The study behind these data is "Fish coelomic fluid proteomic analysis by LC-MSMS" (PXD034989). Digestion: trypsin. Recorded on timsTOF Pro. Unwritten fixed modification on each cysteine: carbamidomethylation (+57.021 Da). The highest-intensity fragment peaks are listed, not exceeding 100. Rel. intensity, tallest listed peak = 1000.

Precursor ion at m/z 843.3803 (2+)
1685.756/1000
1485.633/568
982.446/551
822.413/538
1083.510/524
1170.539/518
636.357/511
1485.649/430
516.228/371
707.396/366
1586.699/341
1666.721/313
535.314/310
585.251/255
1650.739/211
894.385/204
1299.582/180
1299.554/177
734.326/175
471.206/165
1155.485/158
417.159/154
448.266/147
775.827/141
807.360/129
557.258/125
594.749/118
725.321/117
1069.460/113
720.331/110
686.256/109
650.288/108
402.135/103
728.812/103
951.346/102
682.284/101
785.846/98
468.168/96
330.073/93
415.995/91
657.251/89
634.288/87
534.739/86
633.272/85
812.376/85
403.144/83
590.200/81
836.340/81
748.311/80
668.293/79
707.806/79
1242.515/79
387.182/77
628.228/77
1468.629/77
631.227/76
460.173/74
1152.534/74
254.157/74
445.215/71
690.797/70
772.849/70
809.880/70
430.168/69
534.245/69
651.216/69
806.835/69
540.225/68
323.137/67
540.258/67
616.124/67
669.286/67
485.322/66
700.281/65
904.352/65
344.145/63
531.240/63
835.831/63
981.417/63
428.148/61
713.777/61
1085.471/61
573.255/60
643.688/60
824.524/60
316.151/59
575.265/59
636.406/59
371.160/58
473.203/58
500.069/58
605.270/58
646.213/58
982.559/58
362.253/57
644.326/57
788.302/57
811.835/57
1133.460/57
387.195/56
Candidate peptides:
1. VTADESTCDATSSTLK (confidence 99%)
Molecular formula: C66H112N18O31S | Error: -0.1 ppm | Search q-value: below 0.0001 | Precursor neutral mass: 1684.746 Da | Stretches of unproven order: S12-K16
Identified fragments:
m/z 387.182: b4
m/z 403.144: internal ADES
m/z 516.228: b5
m/z 535.314: y5
m/z 585.251: b6-H2O
m/z 636.357: y6
m/z 650.288: y12++
m/z 707.396: y7
m/z 707.806: y13++
m/z 734.326: y14-H2O++
m/z 822.413: y8
m/z 982.446: y9
m/z 1083.510: y10
m/z 1133.460: b11-H2O
m/z 1152.534: y11-H2O
m/z 1170.539: y11
m/z 1299.582: y12
m/z 1468.629: y14-NH3
m/z 1485.633: y14
m/z 1586.699: y15
m/z 1685.756: parent